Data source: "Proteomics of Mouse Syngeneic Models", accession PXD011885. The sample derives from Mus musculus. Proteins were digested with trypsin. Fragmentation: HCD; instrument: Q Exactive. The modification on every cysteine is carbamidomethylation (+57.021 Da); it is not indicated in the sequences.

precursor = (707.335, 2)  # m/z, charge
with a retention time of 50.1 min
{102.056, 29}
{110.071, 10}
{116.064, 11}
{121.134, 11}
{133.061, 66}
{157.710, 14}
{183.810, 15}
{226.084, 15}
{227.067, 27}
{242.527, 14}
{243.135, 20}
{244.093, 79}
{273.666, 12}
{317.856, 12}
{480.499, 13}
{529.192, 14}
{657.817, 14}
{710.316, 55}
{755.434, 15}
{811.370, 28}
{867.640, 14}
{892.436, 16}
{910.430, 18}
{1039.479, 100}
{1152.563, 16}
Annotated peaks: 133.061 [y1] | 710.316 [b7] | 811.370 [b8] | 910.430 [b9] | 1039.479 [b10] | 1152.563 [b11] | 244.093 [y2-H2O] | 892.436 [b9-H2O] | 243.135 [internal EI] | 102.056 [immonium E] | 110.071 [immonium H]
Matches:
#1 SGTNNHVTVEIEN, 99%
Modified residues: none
Observed mass: 1412.655 Da